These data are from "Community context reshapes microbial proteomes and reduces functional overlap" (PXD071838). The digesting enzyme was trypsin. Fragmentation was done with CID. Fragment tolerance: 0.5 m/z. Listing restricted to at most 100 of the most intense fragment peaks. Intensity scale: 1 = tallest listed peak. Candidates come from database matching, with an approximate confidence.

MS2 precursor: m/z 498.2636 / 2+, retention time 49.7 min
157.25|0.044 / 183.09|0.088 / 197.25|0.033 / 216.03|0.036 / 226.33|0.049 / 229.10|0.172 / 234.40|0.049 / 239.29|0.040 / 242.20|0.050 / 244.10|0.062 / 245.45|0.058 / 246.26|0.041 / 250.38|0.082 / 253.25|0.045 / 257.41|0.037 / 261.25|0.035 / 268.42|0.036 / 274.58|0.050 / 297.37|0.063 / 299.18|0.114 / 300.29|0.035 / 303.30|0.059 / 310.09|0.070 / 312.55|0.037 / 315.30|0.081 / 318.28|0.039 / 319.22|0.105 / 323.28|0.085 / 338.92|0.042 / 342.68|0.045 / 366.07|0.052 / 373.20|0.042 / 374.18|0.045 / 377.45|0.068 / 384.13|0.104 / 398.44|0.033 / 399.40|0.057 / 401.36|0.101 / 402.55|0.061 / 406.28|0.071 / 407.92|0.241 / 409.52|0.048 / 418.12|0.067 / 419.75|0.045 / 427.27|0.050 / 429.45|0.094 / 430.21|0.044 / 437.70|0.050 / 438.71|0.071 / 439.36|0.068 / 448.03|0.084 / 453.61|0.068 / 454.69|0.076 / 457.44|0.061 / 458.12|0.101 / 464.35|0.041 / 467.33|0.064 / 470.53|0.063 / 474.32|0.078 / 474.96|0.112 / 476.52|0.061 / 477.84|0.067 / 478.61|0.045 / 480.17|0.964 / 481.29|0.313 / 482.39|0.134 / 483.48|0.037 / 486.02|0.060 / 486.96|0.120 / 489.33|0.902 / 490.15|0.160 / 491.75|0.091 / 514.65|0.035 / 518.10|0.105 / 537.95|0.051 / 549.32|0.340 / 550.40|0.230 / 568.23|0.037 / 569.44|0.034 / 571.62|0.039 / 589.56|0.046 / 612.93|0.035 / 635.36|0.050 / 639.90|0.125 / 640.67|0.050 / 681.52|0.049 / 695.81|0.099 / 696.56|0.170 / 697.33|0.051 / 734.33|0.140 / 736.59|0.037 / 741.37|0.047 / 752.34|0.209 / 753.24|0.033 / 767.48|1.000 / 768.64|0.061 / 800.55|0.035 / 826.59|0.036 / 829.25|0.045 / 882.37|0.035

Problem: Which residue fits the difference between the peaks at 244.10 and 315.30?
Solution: Gap of 71.20 observed, consistent with residue mass 71.04 for alanine (A).

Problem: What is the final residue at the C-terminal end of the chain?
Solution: It is lysine (K).

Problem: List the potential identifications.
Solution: LDAFAYAPK - 99%

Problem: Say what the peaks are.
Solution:
- b2, 229.10
- y2, 244.10
- y3, 315.30
- y7++, 384.13
- p-H2O++, 489.33
- y5, 549.32
- b7-H2O, 734.33
- b7, 752.34
- b7 M+1, 753.24
- y7, 767.48
- y7 M+1, 768.64
- y8, 882.37

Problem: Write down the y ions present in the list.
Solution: y2, y3, y5, y7 and y8.

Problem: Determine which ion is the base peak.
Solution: m/z 767.48 = y7; the last 7 residues (AFAYAPK), charge 1+.

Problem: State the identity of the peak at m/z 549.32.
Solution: The ion y5 accounts for m/z 549.32: the last 5 residues (AYAPK), charge 1+.